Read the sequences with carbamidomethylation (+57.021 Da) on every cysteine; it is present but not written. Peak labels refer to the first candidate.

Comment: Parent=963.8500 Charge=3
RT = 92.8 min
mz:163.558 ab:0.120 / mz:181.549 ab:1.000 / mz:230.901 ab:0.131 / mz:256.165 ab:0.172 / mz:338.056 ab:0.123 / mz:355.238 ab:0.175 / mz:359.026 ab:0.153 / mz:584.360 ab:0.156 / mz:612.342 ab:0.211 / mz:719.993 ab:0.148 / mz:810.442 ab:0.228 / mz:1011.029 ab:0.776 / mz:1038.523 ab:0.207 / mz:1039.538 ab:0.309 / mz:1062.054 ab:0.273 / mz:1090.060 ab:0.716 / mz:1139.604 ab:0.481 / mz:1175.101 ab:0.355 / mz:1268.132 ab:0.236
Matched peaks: 256.165 is b3 | 355.238 is b4 | 612.342 is b6 | 1011.029 is y21^2 | 1090.060 is y23^2 | 1139.604 is y24^2 | 1175.101 is y25^2 | 1268.132 is y26^2
Assignment: ALAVWAVGTPGGPQDTRPGLTAQVVSAGGR
Probability: 0.60
Measured neutral mass: 2888.528 Da

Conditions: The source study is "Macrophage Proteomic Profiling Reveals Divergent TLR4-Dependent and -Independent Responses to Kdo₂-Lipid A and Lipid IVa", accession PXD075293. Sampled organism(s): Mus musculus. Urea lysis, TCEP reduction, iodoacetamide alkylation, overnight trypsin digestion, C18 ZipTip desalting; nano-LC C18 50 cm column, 190 min gradient, Orbitrap Fusion Eclipse, positive mode, data-dependent HCD, label-free. Sample conditions: strain: immortalized bone-marrow-derived macrophages (iBMDM); material: cells; genotype: wild type; treatment: Pam3CSK4 priming then transfected Kdo2-lipid A (double stimulation); time: 6 h priming then 24 h transfection. For digestion, trypsin was used. The fragmentation method was HCD.